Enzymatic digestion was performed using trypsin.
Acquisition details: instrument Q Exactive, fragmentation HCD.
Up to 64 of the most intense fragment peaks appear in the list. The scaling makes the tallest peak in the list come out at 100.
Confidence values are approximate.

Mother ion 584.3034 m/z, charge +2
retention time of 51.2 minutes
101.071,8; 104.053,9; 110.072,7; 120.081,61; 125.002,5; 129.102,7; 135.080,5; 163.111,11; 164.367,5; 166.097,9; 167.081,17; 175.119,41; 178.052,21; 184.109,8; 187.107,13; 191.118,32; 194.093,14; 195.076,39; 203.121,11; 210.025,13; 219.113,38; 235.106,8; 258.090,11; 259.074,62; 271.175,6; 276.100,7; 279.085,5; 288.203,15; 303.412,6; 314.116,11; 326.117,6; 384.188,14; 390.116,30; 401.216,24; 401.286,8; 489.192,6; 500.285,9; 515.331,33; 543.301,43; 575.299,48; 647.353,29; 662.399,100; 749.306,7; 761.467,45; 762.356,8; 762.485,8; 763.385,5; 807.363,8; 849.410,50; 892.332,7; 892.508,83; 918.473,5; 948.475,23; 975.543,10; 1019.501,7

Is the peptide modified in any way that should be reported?
Yes, report oxidation on M2.

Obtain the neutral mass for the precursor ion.
Take the m/z, subtract 1.00728, multiply what remains by 2, and you get 1166.592 Da.

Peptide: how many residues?
Residues: 9.

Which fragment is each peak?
{"a1": 101.071, "Imm-M": 104.053, "Imm-F": 120.081, "y1": 175.119, "b2-18": 258.090, "b2-17": 259.074, "y2-17": 271.175, "b2": 276.100, "int. M[+15.9949]M": 279.085, "y2": 288.203, "b3-17": 390.116, "y3": 401.286, "y4": 515.331, "parent-18^2": 575.299, "y5": 662.399, "b6-18": 749.306, "y6": 761.467, "y7": 892.508, "y8-64": 975.543}

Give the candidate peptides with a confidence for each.
QM[+15.9949]MVFNLIR
Estimated probability: 0.99

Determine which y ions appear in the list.
y1, y2, y3, y4, y5, y6 and y7.

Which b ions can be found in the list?
b2.

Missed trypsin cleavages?
No, none.

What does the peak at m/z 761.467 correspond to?
m/z 761.467: y6, the last 6 residues (VFNLIR), charge 1+.